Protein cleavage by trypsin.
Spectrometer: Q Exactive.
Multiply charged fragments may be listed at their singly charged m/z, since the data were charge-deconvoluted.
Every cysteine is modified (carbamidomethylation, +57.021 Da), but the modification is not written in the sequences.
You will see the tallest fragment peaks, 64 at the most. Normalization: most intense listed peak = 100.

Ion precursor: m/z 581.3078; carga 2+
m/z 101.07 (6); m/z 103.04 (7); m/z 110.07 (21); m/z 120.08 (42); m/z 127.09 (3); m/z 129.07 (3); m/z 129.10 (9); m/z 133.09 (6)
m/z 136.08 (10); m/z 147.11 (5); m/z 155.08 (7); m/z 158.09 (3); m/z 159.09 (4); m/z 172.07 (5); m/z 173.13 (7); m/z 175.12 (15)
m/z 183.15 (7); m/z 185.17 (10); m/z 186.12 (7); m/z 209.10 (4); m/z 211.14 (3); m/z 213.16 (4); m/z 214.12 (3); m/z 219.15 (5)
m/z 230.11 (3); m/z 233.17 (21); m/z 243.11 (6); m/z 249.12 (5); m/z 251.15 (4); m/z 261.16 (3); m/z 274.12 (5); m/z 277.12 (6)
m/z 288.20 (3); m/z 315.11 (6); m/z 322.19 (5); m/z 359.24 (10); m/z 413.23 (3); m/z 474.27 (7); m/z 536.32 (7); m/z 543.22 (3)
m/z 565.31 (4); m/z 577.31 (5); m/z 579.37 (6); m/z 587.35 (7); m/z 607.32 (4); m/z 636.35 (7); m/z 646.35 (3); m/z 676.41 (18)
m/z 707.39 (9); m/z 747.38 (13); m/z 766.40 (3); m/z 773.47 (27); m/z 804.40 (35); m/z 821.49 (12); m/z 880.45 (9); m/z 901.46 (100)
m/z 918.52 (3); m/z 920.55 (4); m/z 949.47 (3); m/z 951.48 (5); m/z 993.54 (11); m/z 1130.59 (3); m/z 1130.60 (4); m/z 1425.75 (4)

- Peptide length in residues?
  Residue count: 10.

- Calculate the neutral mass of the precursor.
  Mass (neutral) 1160.601 Da, computed as (m/z − 1.00728) × 2.

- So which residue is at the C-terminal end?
  R = arginine.

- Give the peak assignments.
  901.46 = y8, 120.08 = imm(F), 804.40 = y7, 233.17 = a2, 175.12 = y1, 747.38 = y6, 359.24 = y3, 155.08 = internal-PG, 587.35 = y5, 183.15 = internal-LP-CO, 474.27 = y4, 315.11 = internal-PGC, 127.09 = internal-PG-CO, 288.20 = y2, 158.09 = y1-NH3, 261.16 = b2, 211.14 = internal-LP, 543.22 = internal-PGCLD

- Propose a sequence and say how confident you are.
  FLPGCLDAIR
Confidence in the match: 99%

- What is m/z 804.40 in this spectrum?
  The peak at m/z 804.40 is the ion y7, which here means the last 7 residues (GCLDAIR), charge 1+.

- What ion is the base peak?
  The peak at m/z 901.46 is assigned to y8, which represents the last 8 residues (PGCLDAIR), charge 1+.